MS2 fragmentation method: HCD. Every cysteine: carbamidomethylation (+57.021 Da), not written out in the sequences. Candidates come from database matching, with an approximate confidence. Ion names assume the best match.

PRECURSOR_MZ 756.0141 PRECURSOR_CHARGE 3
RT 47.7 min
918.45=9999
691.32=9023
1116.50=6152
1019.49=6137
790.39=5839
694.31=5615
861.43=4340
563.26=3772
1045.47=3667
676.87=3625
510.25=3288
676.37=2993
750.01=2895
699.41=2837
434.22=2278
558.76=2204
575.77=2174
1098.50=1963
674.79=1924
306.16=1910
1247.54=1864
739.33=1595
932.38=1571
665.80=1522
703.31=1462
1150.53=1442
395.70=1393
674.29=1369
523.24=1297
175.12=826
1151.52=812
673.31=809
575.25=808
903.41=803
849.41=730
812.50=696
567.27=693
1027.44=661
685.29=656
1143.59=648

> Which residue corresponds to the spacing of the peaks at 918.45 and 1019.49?
The gap equals 101.04 and corresponds to threonine (T), which has a residue mass of 101.05.

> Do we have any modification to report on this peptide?
Modifications to report: none.

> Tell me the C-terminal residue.
That is arginine (R).

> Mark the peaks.
175.12 = y1 | 306.16 = y2 | 434.22 = y3 | 563.26 = y4 | 691.32 = y5 | 790.39 = y6 | 395.70 = y6²⁺ | 861.43 = y7 | 918.45 = y8 | 1019.49 = y9 | 510.25 = y9²⁺ | 1150.53 = y10 | 575.77 = y10²⁺ | 575.25 = b6 | 703.31 = b8 | 932.38 = b11 | 1045.47 = b12 | 1116.50 = b13 | 1247.54 = b14 | 673.31 = y5-H2O | 674.29 = y5-NH3 | 567.27 = y10-NH3²⁺ | 903.41 = y18-NH3²⁺ | 685.29 = b8-H2O | 1027.44 = b12-H2O | 1098.50 = b13-H2O | 750.01 = prec-H2O³⁺

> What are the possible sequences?
IGSGEMGAGDGLAMTGAVQEQMR (confidence 0.99)

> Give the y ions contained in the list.
y1, y2, y3, y4, y5, y6, y7, y8, y9 and y10.